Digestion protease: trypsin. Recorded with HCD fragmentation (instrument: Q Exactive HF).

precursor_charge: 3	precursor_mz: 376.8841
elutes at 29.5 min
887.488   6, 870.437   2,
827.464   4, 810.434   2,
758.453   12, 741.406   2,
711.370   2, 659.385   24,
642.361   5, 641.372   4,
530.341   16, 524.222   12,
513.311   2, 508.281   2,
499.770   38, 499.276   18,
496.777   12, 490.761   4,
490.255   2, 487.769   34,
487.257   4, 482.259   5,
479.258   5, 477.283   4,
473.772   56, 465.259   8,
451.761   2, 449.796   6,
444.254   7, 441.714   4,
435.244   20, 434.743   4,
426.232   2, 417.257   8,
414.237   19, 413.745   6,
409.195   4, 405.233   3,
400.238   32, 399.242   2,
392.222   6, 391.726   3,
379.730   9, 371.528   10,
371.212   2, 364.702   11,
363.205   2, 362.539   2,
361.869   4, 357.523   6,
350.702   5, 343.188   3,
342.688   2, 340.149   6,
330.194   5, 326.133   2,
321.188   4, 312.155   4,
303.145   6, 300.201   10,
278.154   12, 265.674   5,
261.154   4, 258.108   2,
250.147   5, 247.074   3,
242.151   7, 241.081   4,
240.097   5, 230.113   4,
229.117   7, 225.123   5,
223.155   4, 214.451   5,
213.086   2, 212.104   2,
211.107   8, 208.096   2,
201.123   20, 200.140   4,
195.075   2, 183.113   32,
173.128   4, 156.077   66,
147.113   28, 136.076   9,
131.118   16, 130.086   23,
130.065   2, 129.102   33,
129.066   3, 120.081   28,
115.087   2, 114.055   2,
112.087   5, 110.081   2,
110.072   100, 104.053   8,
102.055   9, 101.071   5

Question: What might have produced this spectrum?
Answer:
1) LQEVEIRNK (confidence 99%)

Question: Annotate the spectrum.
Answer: [(147.113, "y1"), (261.154, "y2"), (417.257, "y3"), (530.341, "y4"), (265.674, "y4²⁺"), (659.385, "y5"), (330.194, "y5²⁺"), (758.453, "y6"), (379.730, "y6²⁺"), (887.488, "y7"), (444.254, "y7²⁺"), (508.281, "y8²⁺"), (242.151, "b2"), (434.743, "b7²⁺"), (129.102, "y1-H2O"), (130.086, "y1-NH3"), (513.311, "y4-NH3"), (641.372, "y5-H2O"), (642.361, "y5-NH3"), (321.188, "y5-H2O²⁺"), (435.244, "y7-H2O²⁺"), (499.276, "y8-H2O²⁺"), (499.770, "y8-NH3²⁺"), (225.123, "b2-NH3"), (426.232, "b7-NH3²⁺"), (371.212, "parent-NH3³⁺"), (101.071, "imm. Q"), (102.055, "imm. E"), (112.087, "imm. R-NH3")]

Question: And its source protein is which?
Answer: Homer protein homolog 1 (Homer1, Q9Z2Y3), residues 303 to 311.